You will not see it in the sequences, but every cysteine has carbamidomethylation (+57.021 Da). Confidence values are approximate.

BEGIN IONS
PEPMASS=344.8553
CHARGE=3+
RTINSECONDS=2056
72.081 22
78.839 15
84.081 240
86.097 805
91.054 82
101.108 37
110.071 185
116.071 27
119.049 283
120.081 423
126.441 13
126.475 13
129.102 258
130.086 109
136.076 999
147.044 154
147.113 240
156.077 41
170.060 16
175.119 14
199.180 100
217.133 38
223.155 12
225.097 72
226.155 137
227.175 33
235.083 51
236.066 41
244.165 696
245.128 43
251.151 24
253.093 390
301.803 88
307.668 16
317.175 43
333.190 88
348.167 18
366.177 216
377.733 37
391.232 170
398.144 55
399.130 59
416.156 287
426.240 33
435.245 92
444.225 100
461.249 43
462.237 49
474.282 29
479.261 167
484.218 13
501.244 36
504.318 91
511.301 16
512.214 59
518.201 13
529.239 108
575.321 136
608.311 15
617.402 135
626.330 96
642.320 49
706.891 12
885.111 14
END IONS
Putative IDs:
1. YDHILFPK | 99%
Formula: C51H73N11O12
Cleavages seen: 7 of 7
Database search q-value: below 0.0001
Taxon: Sordaria macrospora
Order taken from the database: none
Peak annotations:
| m/z | ion |
|---|---|
| 136.08 | immonium Y |
| 86.10 | immonium L/I |
| 244.17 | y2 |
| 120.08 | immonium F |
| 253.09 | internal-DH |
| 416.16 | b3 |
| 129.10 | y1-H2O |
| 84.08 | immonium K-NH3 |
| 147.11 | y1 |
| 366.18 | internal-DHI |
| 110.07 | immonium H |
| 391.23 | y3 |
| 479.26 | internal-DHIL |
| 226.16 | y2-H2O |
| 617.40 | y5 |
| 130.09 | y1-NH3 |
| 529.24 | b4 |
| 199.18 | internal-IL-CO |
| 435.25 | y7²⁺ |
| 504.32 | y4 |
| 225.10 | internal-DH-CO |
| 398.14 | b3-H2O |
| 642.32 | b5 |
| 245.13 | internal-FP |
| 217.13 | internal-FP-CO |
| 377.73 | y6²⁺ |
| 101.11 | immonium K |
| 501.24 | a4 |
| 227.18 | internal-IL |
| 426.24 | y7-H2O²⁺ |
| 251.15 | internal-HI |
| 511.30 | internal-HILF |
| 223.16 | internal-HI-CO |

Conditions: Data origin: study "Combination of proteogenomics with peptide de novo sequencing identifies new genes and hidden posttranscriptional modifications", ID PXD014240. Organism(s): Sordaria macrospora. Sample conditions: strain: R19027 (wild type); genotype: wild type; genome: PRJNA391581; material: mycelium; time: 7 days; medium: BMM liquid medium; method: trypsin digestion, pH 8. Protease: trypsin.